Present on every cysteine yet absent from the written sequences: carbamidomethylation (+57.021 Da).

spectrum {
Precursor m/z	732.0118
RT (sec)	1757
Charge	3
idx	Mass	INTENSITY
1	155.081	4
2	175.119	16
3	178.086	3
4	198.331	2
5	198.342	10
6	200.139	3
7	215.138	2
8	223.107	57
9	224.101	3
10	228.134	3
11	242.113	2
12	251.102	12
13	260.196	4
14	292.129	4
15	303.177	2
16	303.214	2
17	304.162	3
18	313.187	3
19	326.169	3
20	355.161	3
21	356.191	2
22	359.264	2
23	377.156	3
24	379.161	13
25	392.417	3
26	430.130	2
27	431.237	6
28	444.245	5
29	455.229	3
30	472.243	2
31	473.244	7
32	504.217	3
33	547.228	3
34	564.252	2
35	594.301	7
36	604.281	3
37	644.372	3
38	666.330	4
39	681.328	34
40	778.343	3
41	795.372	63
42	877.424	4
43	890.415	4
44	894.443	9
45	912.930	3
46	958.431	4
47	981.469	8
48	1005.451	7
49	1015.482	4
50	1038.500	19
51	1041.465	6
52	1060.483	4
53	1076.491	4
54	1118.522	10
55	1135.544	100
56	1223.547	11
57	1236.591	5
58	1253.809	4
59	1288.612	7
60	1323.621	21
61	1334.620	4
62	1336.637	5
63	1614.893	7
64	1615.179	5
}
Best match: SYQVQQHSTPGSVNSYQQR [high]
Mods: none
Calculated mass: 2193.0199 Da
Bond coverage: 14 of 18
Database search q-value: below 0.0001
Order not fixed by the main ion series: S1-Y2, V4-H7
Interpreted peaks: 175.119 y1, 303.177 y2, 431.237 y3, 594.301 y4, 681.328 y5, 795.372 y6, 894.443 y7, 981.469 y8, 1038.500 y9, 1135.544 y10, 1236.591 y11, 1323.621 y12, 251.102 b2, 379.161 b3, 958.431 b8, 778.343 y6-NH3, 877.424 y7-NH3, 1118.522 y10-NH3, 1041.465 b9-H2O, 223.107 a2, 155.081 int(PG), 200.139 int(QV-CO), 224.101 int(PGS-H2O), 228.134 int(QV), 242.113 int(PGS), 292.129 int(YQ), 356.191 int(QVQ)

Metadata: Taxon: Schistosoma mansoni. Sample conditions: material: esophageal fragment of adult worm; time: adult, 45 days after mouse infection. The digesting enzyme was trypsin. The spectra were recorded on Q Exactive HF.